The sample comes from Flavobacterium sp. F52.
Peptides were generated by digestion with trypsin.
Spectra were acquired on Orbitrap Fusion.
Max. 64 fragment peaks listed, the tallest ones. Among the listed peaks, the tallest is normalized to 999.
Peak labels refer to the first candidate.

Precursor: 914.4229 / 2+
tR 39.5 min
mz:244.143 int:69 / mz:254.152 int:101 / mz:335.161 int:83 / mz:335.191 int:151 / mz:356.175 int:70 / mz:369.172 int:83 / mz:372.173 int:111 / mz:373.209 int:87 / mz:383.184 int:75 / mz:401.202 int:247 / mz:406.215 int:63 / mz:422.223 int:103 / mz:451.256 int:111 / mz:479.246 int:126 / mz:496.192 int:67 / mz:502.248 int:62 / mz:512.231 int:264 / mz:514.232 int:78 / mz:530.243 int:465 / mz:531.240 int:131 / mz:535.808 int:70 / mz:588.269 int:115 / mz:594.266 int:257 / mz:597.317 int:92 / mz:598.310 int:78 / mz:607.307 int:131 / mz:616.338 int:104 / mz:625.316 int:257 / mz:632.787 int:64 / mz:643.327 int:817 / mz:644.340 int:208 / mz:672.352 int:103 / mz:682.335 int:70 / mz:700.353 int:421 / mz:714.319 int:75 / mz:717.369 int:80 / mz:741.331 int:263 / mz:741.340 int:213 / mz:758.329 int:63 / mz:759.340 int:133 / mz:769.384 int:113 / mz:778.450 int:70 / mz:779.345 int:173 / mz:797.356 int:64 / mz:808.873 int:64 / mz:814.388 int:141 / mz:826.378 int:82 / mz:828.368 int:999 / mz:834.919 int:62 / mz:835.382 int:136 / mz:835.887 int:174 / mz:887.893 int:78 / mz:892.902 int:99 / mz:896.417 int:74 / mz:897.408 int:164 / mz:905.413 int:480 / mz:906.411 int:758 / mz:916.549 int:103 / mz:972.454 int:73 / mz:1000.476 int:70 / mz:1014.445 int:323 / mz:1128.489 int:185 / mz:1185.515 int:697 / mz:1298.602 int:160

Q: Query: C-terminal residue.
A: Lysine, symbol K.

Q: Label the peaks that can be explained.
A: 254.152 [b3-H2O] | 335.191 [y3] | 372.173 [int. LEE] | 373.209 [a4] | 401.202 [b4] | 422.223 [y4] | 479.246 [y5] | 502.248 [a5] | 512.231 [b5-H2O] | 530.243 [b5] | 594.266 [y6] | 625.316 [b6-H2O] | 643.327 [b6] | 672.352 [a7] | 682.335 [b7-H2O] | 700.353 [b7] | 714.319 [y13^2] | 741.340 [y7] | 797.356 [b8-NH3] | 814.388 [b8] | 826.378 [y15-H2O^2] | 828.368 [y8] | 835.382 [y15^2] | 835.887 [y15^2 isotope] | 905.413 [parent-H2O^2] | 1000.476 [b9] | 1014.445 [y9] | 1128.489 [y10] | 1185.515 [y11] | 1298.602 [y12]

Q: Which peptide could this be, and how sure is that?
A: GTLEELGNWSFDGSSTK 99%